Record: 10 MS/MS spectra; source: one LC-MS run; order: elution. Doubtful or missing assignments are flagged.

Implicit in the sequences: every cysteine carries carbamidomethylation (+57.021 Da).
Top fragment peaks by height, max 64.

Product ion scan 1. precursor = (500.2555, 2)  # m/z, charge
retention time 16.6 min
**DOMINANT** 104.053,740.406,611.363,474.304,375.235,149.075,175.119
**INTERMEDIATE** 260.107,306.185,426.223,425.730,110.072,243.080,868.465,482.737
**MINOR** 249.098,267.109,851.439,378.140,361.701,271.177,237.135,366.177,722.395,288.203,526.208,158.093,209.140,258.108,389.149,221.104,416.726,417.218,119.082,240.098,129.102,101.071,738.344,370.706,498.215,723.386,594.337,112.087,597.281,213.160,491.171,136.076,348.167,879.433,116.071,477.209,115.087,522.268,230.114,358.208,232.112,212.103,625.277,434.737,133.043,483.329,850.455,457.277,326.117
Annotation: 175.119 y1 +R, 288.203 y2 +L, 375.235 y3 +S, 474.304 y4 +V, 611.363 y5 +H, 306.185 y5^2, 740.406 y6 +E, 370.706 y6^2, 868.465 y7 +Q, 434.737 y7^2, 260.107 b2 +MQ, 389.149 b3 +E, 526.208 b4 +H, 625.277 b5 +V, 158.093 y1-NH3, 271.177 y2-NH3, 358.208 y3-NH3, 457.277 y4-NH3, 594.337 y5-NH3, 722.395 y6-H2O, 723.386 y6-NH3, 361.701 y6-H2O^2, 850.455 y7-H2O, 851.439 y7-NH3, 425.730 y7-H2O^2, 426.223 y7-NH3^2, 243.080 b2-NH3, 232.112 a2, 498.215 a4, 597.281 a5, 209.140 int(HV-CO), 230.114 int(QE-CO), 237.135 int(HV), 240.098 int(QE-H2O), 249.098 int(EH-H2O), 258.108 int(QE), 267.109 int(EH), 348.167 int(EHV-H2O), 366.177 int(EHV), 101.071 immonium Q, 104.053 immonium M, 110.072 immonium H, 112.087 immonium R-NH3
Best candidate: MQEHVSLR - almost certain
Mods: none; Chemical formula: C41H70N14O13S; Mass error: -0.3 ppm; Intensity explained: 84%; Order taken from the database: none

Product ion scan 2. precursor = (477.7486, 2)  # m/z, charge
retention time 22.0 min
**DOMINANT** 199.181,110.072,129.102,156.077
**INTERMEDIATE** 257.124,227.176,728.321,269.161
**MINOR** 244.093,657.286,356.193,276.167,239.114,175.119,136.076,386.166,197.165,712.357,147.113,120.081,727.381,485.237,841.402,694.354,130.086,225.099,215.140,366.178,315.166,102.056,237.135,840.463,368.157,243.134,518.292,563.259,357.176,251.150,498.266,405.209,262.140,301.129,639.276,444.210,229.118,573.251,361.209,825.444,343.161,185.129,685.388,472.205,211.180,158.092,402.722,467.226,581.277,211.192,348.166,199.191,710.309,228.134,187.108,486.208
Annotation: 156.077 y1 +H, 257.124 y2 +T, 386.166 y3 +E, 485.237 y4 +V, 657.286 y6 +GD, 728.321 y7 +A, 841.402 y8 +L, 227.176 b2 +IL, 239.114 y2-H2O, 368.157 y3-H2O, 467.226 y4-H2O, 639.276 y6-H2O, 710.309 y7-H2O, 199.181 a2, 185.129 int(LA), 229.118 int(VE), 244.093 int(AGD), 343.161 int(AGDV), 357.176 int(LAGD), 102.056 immonium E, 110.072 immonium H
Best candidate: ILAGDVETH - almost certain
Mods: none; Chemical formula: C41H67N11O15; Mass error: +0.9 ppm; Intensity explained: 56%; Order taken from the database: G4-D5

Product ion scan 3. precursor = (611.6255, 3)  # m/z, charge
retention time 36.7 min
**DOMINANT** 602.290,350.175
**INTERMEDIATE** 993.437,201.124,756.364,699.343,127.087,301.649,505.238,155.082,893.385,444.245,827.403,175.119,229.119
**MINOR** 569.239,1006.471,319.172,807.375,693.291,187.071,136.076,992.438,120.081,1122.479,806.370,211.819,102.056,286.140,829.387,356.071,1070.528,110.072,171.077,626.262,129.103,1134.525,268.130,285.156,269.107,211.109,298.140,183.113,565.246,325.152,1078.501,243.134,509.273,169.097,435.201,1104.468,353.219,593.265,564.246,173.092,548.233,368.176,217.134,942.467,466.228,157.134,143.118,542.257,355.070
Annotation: 175.119 y1 +R, 319.172 y3 +SG, 505.238 y5 +GE, 602.290 y6 +P, 301.649 y6^2, 699.343 y7 +P, 350.175 y7^2, 756.364 y8 +G, 827.403 y9 +A, 155.082 b2 +GP, 268.130 b3 +P(+15.99), 325.152 b4 +G, 569.239 b6 +PM(+15.99), 626.262 b7 +G, 893.385 b10 +PP(+15.99)G, 1006.471 b11 +L, 1134.525 b13 +AG, 829.387 b10-CH4SO, 942.467 b11-CH4SO, 1070.528 b13-CH4SO, 127.087 a2, 171.077 int(P(+15.99)G), 183.113 int(PP(+15.99)-CO), 187.071 int(GE), 211.109 int(PP(+15.99)), 509.273 int(PP(+15.99)GLAG), 102.056 immonium E
Best candidate: GPP(+15.99)GPM(+15.99)GPP(+15.99)GLAGPPGESGR - about even or GPP(+15.99)GP(+15.99)MGPP(+15.99)GLAGPPGESGR - less likely
Positional isomers that this scan does not fully resolve.

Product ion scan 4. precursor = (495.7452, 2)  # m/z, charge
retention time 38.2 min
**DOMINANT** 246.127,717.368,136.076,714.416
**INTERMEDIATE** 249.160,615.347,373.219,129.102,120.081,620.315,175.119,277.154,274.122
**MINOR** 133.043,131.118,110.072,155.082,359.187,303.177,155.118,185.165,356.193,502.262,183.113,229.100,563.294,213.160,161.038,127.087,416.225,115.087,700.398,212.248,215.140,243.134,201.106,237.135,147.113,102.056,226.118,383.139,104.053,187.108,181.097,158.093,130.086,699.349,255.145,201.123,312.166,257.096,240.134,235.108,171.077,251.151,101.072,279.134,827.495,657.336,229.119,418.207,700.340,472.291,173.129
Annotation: 175.119 y1 +R, 416.225 y4 +SGP, 563.294 y5 +F, 620.315 y6 +G, 717.368 y7 +P, 359.187 y7^2, 274.122 b2 +CL, 158.093 y1-NH3, 255.145 y2-NH3, 312.166 y3-NH3, 700.340 y7-NH3, 133.043 a1, 246.127 a2, 120.081 immonium F
Best candidate: CLPGFSGPR - almost certain
Mods: only the fixed ones; Chemical formula: C43H67N13O12S; Mass error: +0.6 ppm; Intensity explained: 40%; Order taken from the database: C1-L2, S6-P8

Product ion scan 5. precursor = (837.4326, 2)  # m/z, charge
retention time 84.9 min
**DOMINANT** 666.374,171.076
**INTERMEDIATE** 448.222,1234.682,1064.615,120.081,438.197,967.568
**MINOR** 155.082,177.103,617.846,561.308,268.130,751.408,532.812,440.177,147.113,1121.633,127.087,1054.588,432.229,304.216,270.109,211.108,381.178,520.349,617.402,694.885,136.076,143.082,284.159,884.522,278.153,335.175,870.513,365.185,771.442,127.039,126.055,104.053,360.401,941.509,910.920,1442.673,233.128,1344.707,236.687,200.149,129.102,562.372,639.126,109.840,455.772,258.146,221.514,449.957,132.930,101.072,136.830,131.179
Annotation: 147.113 y1 +K, 278.153 y2 +M, 335.175 y3 +G, 448.222 y4 +P(+15.99), 561.308 y5 +L, 870.513 y8 +PVI, 967.568 y9 +P, 1064.615 y10 +P, 532.812 y10^2, 1121.633 y11 +G, 1234.682 y12 +P(+15.99), 617.846 y12^2, 666.374 y13^2 +P, 694.885 y14^2 +G, 751.408 y15^2 +P(+15.99), 440.177 b5, 129.102 y1-H2O, 127.087 int(GP-CO), 143.082 int(P(+15.99)G-CO), 155.082 int(GP), 171.076 int(P(+15.99)G), 211.108 int(PP(+15.99)), 268.130 int(P(+15.99)GP), 284.159 int(LP(+15.99)G), 365.185 int(PP(+15.99)GP), 381.178 int(P(+15.99)GPP(+15.99)), 438.197 int(P(+15.99)GPP(+15.99)G), 520.349 int(PPVIL), 617.402 int(PPPVIL), 104.053 immonium M
Best candidate: GDP(+15.99)GPP(+15.99)GPPPVILP(+15.99)GMK - more likely than not

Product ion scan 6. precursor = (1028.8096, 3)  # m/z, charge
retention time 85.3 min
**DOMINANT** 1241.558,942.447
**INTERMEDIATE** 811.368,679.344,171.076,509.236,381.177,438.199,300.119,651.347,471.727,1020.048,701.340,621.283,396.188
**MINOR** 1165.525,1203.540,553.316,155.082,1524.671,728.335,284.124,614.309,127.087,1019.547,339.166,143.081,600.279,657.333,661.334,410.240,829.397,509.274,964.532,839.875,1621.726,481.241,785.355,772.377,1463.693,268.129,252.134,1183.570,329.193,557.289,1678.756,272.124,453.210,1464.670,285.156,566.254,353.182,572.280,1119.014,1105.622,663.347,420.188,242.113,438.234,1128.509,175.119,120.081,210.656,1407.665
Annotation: 175.119 y1 +R, 329.193 y3 +GP, 557.289 y5 +PM, 614.309 y6 +G, 701.340 y7 +S, 772.377 y8 +A, 829.397 y9 +G, 942.447 y10 +P(+15.99), 471.727 y10^2, 1128.509 y12 +GE, 1241.558 y13 +P(+15.99), 621.283 y13^2, 1524.671 y16 +PGE, 1621.726 y17 +P, 811.368 y17^2, 1678.756 y18 +G, 839.875 y18^2, 1203.540 y25^2, 438.234 b5, 679.344 b8 +P(+15.99)GA, 1463.693 b16, 661.334 b8-H2O, 410.240 a5, 651.347 a8, 127.087 int(GP-CO), 143.081 int(P(+15.99)G-CO), 155.082 int(GP), 171.076 int(P(+15.99)G), 242.113 int(P(+15.99)GA), 252.134 int(GPP), 268.129 int(P(+15.99)GP), 284.124 int(PGE), 300.119 int(GEP(+15.99)), 339.166 int(PP(+15.99)GA), 381.177 int(P(+15.99)GPP(+15.99)), 396.188 int(P(+15.99)GPQ), 438.199 int(P(+15.99)GPP(+15.99)G), 453.210 int(P(+15.99)GPQG), 509.236 int(P(+15.99)GPP(+15.99)GA), 600.279 int(P(+15.99)GPQGF), 120.081 immonium F
Best candidate: GLP(+15.99)GPP(+15.99)GAP(+15.99)GPQGFQGPPGEP(+15.99)GEP(+15.99)GASGPMGPR - less likely

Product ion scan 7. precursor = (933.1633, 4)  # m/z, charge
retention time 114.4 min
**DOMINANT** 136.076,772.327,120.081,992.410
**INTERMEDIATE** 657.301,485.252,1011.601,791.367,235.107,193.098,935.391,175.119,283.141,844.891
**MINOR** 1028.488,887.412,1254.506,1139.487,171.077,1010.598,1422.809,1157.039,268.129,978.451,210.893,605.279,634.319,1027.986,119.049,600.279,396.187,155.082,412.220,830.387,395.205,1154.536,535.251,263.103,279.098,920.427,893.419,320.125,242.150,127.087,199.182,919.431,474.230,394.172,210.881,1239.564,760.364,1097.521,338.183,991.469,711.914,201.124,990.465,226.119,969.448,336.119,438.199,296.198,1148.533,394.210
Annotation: 175.119 y1 +R, 338.183 y2 +Y, 485.252 y3 +F, 600.279 y4 +D, 657.301 y5 +G, 772.327 y6 +D, 935.391 y7 +Y, 992.410 y8 +G, 1139.487 y9 +F, 1254.506 y10 +D, 155.082 b2 +GP, 283.141 b3 +Q, 605.279 b6 +GHQ, 830.387 b9 +GPA, 887.412 b10 +G, 1097.521 b12 +PP(+15.99), 1154.536 b13 +G, 844.891 b19^2, 893.419 b20^2 +P, 978.451 b22^2 +P(+15.99)G, 1027.986 b23^2 +V, 1157.039 b27^2, 969.448 b22-H2O^2, 1148.533 b27-NH3^2, 127.087 a2, 171.077 int(P(+15.99)G), 226.119 int(PQ), 235.107 int(DF-CO), 263.103 int(DF), 268.129 int(GPP(+15.99)), 279.098 int(YD), 320.125 int(DFG), 336.119 int(GYD), 535.251 int(P(+15.99)P(+15.99)GPPG), 120.081 immonium F, 136.076 immonium Y, 1028.488 b23^2+i
Best candidate: GPQGHQGPAGPP(+15.99)GP(+15.99)P(+15.99)GPPGPP(+15.99)GVSGGGYDFGYDGDFYR - less likely or GPQGHQGPAGP(+15.99)PGPP(+15.99)GPP(+15.99)GPP(+15.99)GVSGGGYDFGYDGDFYR - less likely
Positional isomers that this scan does not fully resolve.

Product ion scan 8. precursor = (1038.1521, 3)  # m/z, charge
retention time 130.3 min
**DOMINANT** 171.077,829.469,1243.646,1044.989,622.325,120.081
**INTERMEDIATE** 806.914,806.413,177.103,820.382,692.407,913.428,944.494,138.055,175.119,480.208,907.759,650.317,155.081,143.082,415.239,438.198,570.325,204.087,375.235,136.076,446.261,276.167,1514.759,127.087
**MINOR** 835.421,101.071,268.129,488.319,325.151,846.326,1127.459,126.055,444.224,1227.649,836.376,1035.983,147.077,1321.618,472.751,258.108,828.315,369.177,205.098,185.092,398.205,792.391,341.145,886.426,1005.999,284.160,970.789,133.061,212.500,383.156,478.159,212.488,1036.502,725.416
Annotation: 175.119 y1 +R, 276.167 y2 +T, 375.235 y3 +V, 488.319 y4 +L, 692.407 y6 +GF, 829.469 y7 +H, 415.239 y7^2, 944.494 y8 +D, 472.751 y8^2, 1243.646 y11 +P(+15.99)SV, 622.325 y11^2, 1514.759 y14 +P(+15.99)GT, 1044.989 y20^2, 205.098 b2 +GF, 1035.983 y20-H2O^2, 177.103 a2, 127.087 int(GP-CO), 143.082 int(P(+15.99)G-CO), 155.081 int(GP), 171.077 int(P(+15.99)G), 258.108 int(P(+15.99)GS), 268.129 int(P(+15.99)GP), 284.160 int(GLP(+15.99)), 325.151 int(GPP(+15.99)G), 341.145 int(GP(+15.99)P(+15.99)G), 383.156 int(P(+15.99)GPD), 438.198 int(P(+15.99)GPP(+15.99)G), 480.208 int(PP(+15.99)GPD), 120.081 immonium F
Best candidate: GFP(+15.99)GPP(+15.99)GPDGLP(+15.99)GSM(+15.99)GP(+15.99)P(+15.99)GTP(+15.99)SVDHGFLVTR - less likely or GFP(+15.99)GPP(+15.99)GP(+15.99)DGLP(+15.99)GSM(+15.99)GPP(+15.99)GTP(+15.99)SVDHGFLVTR - less likely or GFP(+15.99)GP(+15.99)P(+15.99)GPDGLP(+15.99)GSM(+15.99)GPP(+15.99)GTP(+15.99)SVDHGFLVTR - less likely
Positional isomers that this scan does not fully resolve.

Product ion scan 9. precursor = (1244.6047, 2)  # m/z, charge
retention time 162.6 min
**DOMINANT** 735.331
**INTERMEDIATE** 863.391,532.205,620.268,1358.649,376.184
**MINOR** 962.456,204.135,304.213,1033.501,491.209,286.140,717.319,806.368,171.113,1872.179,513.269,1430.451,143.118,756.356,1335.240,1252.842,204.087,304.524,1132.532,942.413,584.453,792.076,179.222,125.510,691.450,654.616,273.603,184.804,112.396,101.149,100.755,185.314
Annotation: 204.135 y2 +GK, 376.184 y4 +GD, 491.209 y5 +D, 735.331 y7 +PF, 806.368 y8 +A, 863.391 y9 +G, 962.456 y10 +V, 1033.501 y11 +A, 1358.649 y14 +PDI, 171.113 b2 +AV, 620.268 y6-H2O, 717.319 y7-H2O, 143.118 a2, 286.140 int(LGD), 532.205 int(PFDGD)
Best candidate: AVLGDLNQDGFPDIAVGAPFDGDGK - highly likely
Mods: none; Chemical formula: C110H166N28O38; Mass error: +1.2 ppm; Intensity explained: 72%; Order taken from the database: A1-V2, L3-F11, P12-I14, P19-F20, G22-D23, G24-K25

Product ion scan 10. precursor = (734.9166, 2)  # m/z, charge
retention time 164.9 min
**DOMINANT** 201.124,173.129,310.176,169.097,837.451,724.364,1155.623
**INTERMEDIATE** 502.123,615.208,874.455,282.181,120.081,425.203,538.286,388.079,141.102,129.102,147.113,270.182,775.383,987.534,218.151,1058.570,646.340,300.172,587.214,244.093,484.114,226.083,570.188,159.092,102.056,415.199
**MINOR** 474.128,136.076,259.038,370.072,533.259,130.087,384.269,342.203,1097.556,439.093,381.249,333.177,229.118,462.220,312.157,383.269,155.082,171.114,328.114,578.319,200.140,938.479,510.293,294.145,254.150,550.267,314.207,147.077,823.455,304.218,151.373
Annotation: 147.113 y1 +K, 218.151 y2 +A, 333.177 y3 +D, 462.220 y4 +E, 533.259 y5 +A, 646.340 y6 +L, 775.383 y7 +E, 874.455 y8 +V, 987.534 y9 +I, 1058.570 y10 +A, 1155.623 y11 +P, 578.319 y11^2, 201.124 b2 +SL, 314.207 b3 +L, 129.102 y1-H2O, 130.087 y1-NH3, 200.140 y2-H2O, 173.129 a2, 282.181 int(LPA), 342.203 int(IVE), 381.249 int(PAIV), 510.293 int(PAIVE), 102.056 immonium E
Best candidate: SLLPAIVELAEDAK - almost certain
Mods: none; Chemical formula: C66H113N15O22; Mass error: +0.1 ppm; Intensity explained: 41%; Order taken from the database: S1-L2

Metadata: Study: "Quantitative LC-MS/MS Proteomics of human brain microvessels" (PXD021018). The sample was prepared from Homo sapiens. Sample details: material: brain microvessels; extract: tryptic peptides (FASP). Proteolytic enzyme: trypsin. How were the spectra acquired? On Q Exactive HF, using HCD.